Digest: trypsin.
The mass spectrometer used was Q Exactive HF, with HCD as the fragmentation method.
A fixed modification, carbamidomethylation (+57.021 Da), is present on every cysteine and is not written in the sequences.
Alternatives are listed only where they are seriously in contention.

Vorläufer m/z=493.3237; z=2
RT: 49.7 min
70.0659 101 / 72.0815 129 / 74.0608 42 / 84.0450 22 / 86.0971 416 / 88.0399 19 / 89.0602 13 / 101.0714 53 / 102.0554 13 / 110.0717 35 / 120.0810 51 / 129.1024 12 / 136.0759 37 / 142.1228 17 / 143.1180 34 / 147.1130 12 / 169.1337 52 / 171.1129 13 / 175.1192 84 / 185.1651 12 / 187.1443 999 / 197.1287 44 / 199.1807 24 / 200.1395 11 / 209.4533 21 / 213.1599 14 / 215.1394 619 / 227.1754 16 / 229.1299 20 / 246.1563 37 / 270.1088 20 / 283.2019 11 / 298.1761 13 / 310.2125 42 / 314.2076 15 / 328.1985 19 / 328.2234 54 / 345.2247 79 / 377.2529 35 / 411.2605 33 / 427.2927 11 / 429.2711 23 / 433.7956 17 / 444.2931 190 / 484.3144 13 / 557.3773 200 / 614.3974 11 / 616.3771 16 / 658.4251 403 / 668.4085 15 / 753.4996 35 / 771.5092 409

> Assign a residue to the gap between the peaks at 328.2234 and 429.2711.
The difference is 101.0477, which corresponds to threonine (T), residue mass 101.0477.

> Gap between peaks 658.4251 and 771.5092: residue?
The spacing comes out at 113.0841. That corresponds to leucine or isoleucine (L/I), residue mass 113.0841.

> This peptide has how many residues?
A total of 9 residues.

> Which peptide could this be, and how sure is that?
TLLTLVVAR 99%

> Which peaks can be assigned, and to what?
72.0815,imm. V
74.0608,a1
86.0971,imm. L/I
143.1180,VA-CO internal
171.1129,VA internal
175.1192,y1
185.1651,LV-CO internal
187.1443,a2
197.1287,b2-H2O
199.1807,LL-CO internal
213.1599,LV internal
215.1394,b2
227.1754,LL internal
229.1299,y2-NH3
246.1563,y2
310.2125,b3-H2O
314.2076,TLV internal
328.1985,y3-NH3
328.2234,b3
345.2247,y3
377.2529,y7-H2O 2+
411.2605,b4-H2O
427.2927,LTLV internal
429.2711,b4
433.7956,y8-H2O 2+
444.2931,y4
484.3144,precursor-H2O 2+
557.3773,y5
658.4251,y6
753.4996,y7-H2O
771.5092,y7